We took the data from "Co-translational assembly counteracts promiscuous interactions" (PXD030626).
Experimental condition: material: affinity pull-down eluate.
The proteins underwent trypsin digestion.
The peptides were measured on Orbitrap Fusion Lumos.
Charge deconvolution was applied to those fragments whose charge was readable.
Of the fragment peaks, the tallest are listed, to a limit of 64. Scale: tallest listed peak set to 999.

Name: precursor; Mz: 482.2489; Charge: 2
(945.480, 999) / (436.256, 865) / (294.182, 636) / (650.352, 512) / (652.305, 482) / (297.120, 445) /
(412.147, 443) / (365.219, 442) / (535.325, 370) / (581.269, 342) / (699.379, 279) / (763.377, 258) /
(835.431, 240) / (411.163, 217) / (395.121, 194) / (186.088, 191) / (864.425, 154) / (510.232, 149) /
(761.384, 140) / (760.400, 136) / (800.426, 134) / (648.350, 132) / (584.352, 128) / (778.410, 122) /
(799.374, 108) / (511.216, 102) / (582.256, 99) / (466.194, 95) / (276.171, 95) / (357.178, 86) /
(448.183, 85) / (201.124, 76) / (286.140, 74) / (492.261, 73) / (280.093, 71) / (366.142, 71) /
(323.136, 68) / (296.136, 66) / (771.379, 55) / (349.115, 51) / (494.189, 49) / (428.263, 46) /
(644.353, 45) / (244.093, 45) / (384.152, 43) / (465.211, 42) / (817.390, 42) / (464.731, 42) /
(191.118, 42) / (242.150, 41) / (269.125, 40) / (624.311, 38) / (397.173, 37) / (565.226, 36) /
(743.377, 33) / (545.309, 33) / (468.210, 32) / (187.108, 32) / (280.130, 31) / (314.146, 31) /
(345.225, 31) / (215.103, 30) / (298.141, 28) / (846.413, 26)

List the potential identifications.
QGQDVAAFK - 0.99

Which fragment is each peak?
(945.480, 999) n/a / (436.256, 865) y4 / (294.182, 636) y2 / (650.352, 512) y6 / (652.305, 482) b7-18 / (297.120, 445) b3-17 /
(412.147, 443) b4-17 / (365.219, 442) y3 / (535.325, 370) y5 / (581.269, 342) b6-18 / (699.379, 279) n/a / (763.377, 258) n/a /
(835.431, 240) y8 / (411.163, 217) b4-18 / (395.121, 194) n/a / (186.088, 191) b2 / (864.425, 154) n/a / (510.232, 149) b5-18 /
(761.384, 140) y7-17 / (760.400, 136) y7-18 / (800.426, 134) n/a / (648.350, 132) n/a / (584.352, 128) n/a / (778.410, 122) y7 /
(799.374, 108) b8-18 / (511.216, 102) b5-17 / (582.256, 99) b6-17 / (466.194, 95) n/a / (276.171, 95) y2-18 / (357.178, 86) DVAA internal /
(448.183, 85) n/a / (201.124, 76) n/a / (286.140, 74) DVA internal / (492.261, 73) n/a / (280.093, 71) n/a / (366.142, 71) n/a /
(323.136, 68) n/a / (296.136, 66) b3-18 / (771.379, 55) n/a / (349.115, 51) n/a / (494.189, 49) n/a / (428.263, 46) n/a /
(644.353, 45) n/a / (244.093, 45) QD internal / (384.152, 43) n/a / (465.211, 42) n/a / (817.390, 42) b8 / (464.731, 42) n/a /
(191.118, 42) n/a / (242.150, 41) VAA internal / (269.125, 40) n/a / (624.311, 38) n/a / (397.173, 37) n/a / (565.226, 36) n/a /
(743.377, 33) n/a / (545.309, 33) n/a / (468.210, 32) n/a / (187.108, 32) DV-28 internal / (280.130, 31) n/a / (314.146, 31) b3 /
(345.225, 31) n/a / (215.103, 30) DV internal / (298.141, 28) n/a / (846.413, 26) n/a

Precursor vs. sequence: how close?
Theoretical m/z 482.2483; mass error +1.1 ppm.

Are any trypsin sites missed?
Zero.

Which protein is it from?
eIF-2-alpha kinase activator GCN1 (GCN1, P33892), residues 2195 to 2203.

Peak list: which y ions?
y2, y3, y4, y5, y6, y7 and y8.